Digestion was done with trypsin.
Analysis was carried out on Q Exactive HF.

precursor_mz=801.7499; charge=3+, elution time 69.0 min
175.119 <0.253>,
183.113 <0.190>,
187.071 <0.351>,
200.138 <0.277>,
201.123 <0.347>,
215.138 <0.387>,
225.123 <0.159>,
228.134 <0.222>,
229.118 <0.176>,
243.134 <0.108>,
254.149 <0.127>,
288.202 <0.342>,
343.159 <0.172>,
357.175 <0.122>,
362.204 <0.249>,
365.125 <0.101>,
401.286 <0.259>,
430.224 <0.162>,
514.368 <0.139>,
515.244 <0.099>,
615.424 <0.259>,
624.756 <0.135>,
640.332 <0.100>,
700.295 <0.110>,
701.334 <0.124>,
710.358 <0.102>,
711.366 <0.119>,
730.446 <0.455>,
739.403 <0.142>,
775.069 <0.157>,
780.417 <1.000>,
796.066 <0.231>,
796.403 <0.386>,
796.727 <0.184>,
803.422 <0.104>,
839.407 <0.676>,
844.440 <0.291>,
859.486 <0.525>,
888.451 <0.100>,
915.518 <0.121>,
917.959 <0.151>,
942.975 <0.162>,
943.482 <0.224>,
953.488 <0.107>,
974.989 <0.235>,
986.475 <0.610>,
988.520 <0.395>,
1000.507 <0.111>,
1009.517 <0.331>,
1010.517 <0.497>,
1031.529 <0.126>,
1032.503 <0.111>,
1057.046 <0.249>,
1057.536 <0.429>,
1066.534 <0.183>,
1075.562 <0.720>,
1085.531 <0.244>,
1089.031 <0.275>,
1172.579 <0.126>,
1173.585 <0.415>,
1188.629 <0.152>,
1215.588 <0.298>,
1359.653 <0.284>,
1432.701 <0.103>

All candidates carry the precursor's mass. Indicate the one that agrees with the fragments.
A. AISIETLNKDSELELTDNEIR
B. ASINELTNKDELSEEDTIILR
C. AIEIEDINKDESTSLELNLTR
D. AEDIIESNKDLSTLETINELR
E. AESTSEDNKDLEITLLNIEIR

ASINELTNKDELSEEDTIILR, option B.

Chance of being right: 99%
Matched peaks: y9 (1075.562); y7 (859.486); y6 (730.446); y9-H2O (1057.536); y8 (988.520); precursor-NH3^3 iso1 (796.403); y2 (288.202); y17^2 (1009.517); b11 (1215.588); y3 (401.286); y5 (615.424); y1 (175.119); precursor-NH3^3 (796.066); y18^2 (1066.534); y10 (1188.629); y4 (514.368); b3-H2O (254.149); INE internal (357.175); b7-H2O (711.366); y17-H2O^2 (1000.507); b9-H2O (953.488); y12 (1432.701); y15^2 (888.451); b5 (515.244)